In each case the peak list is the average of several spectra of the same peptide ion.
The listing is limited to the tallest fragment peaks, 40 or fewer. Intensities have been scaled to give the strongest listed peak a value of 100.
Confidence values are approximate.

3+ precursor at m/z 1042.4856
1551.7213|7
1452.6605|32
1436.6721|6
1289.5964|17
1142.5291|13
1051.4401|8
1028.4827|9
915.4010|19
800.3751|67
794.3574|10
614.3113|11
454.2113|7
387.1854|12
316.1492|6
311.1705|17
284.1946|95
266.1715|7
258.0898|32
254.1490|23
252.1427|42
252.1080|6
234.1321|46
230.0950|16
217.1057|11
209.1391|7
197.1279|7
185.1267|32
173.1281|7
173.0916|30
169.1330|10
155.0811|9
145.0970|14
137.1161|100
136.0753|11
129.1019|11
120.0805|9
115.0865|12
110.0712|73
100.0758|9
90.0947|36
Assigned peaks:
y1+ +R[Label:13C(6)15N(4)]	185.13
y2+ +V	284.19
y5+ +QSD	614.31
y7+ +GE	800.38
y8+ +D	915.40
y9+ +L	1028.48
y10+ +N	1142.53
y11+ +F	1289.60
y12+ +Y	1452.66
y13+ +V	1551.72
b2+ +AT	173.09
b4+ +VD	387.19
b2-H2O+	155.08
b3-H2O+	254.15
a2+	145.10
internal-PV-CO	169.13
internal-PV	197.13
internal-NH	252.11
internal-DK[Label:13C(6)15N(2)]	252.14
internal-PVN	311.17
internal-TVD	316.15
imm(H)	110.07
imm(F)	120.08
imm(Y)	136.08
Peptide: ATVDK[Label:13C(6)15N(2)]PC[Carboxymethyl]PVNMTNHVYFNLDGEQSDVR[Label:13C(6)15N(4)]
ID confidence: highly likely
Other candidates: none found
Modifications: a heavy SILAC label on K5, carboxymethylation on C7 and a heavy SILAC label on R27; Explained intensity: 64%; Backbone bonds with an ion: 12 of 26; Taxon: Escherichia coli; Order taken from the database: A1-T2, V3-D4, K5-H14, G21-E22, Q23-D25

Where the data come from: Sample organism: Escherichia coli. Dissociation method: HCD.